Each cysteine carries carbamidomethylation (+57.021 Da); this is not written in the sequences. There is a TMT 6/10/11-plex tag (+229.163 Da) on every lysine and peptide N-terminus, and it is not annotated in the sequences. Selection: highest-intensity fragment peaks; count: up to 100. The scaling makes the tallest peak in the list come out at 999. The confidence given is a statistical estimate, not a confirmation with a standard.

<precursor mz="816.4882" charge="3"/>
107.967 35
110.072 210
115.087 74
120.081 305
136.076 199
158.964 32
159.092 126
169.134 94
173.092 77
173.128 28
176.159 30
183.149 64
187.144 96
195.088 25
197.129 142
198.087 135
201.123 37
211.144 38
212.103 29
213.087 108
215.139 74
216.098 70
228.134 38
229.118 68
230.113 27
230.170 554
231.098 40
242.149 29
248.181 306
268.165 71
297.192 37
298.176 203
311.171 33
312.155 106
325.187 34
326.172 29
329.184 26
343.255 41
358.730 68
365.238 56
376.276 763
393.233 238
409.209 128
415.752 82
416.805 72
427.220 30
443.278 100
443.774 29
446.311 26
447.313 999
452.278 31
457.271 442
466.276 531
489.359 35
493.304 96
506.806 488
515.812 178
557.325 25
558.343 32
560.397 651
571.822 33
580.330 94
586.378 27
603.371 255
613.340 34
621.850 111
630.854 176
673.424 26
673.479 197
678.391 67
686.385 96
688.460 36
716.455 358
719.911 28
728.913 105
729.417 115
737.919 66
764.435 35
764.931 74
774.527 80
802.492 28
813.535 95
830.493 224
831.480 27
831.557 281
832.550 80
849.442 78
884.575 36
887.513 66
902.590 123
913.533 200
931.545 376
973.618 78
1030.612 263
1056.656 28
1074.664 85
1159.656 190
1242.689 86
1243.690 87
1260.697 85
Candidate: YPLLNTVETLTAAGTLIAK - confident, 99%
PTMs: only the fixed ones
Calculated mass: 2446.4453 Da
Matched intensity: 58%
Bond coverage: 17 of 18
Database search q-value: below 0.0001
Taxon: Mus musculus
Measured neutral mass: 2446.443 Da
Peak labels:
immonium Y	136.076
internal TA	173.092
internal TV-CO	173.128
internal PL-CO	183.149
internal TL-CO	187.144
internal TL-H2O	197.129
internal NT-H2O	198.087
internal TV	201.123
internal PL	211.144
internal AGT-H2O	212.103
internal ET-H2O	213.087
internal TL	215.139
internal NT	216.098
internal LN	228.134
internal VE	229.118
internal AGT	230.113
tag ion	230.170
internal ET	231.098
internal LNT-H2O	311.171
internal LNT	329.184
a1	365.238
y1	376.276
b1	393.233
y2	447.313
y3	560.397
b3	603.371
y4	673.479
a4	688.460
b4	716.455
y5	774.527
y6-H2O	813.535
b5	830.493
y6	831.557
y7-H2O	884.575
y7	902.590
b6-H2O	913.533
b6	931.545
y8	973.618
b7	1030.612
y9-H2O	1056.656
y9	1074.664
b8	1159.656
b9-H2O	1242.689
b9-H2O M+1	1243.690
b9	1260.697

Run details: The sample comes from Mus musculus. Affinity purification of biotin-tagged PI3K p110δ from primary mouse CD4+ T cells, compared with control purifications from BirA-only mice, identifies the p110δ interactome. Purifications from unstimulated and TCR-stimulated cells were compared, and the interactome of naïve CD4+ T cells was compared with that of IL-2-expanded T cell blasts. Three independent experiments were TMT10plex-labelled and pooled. The sample: material: CD4+ T cell blasts; extract: streptavidin affinity purification; mixed: p110δ-AviTag vs control pull-down, unstimulated vs TCR-stimulated. Digest: trypsin. Acquisition details: instrument Q Exactive Plus, fragmentation HCD.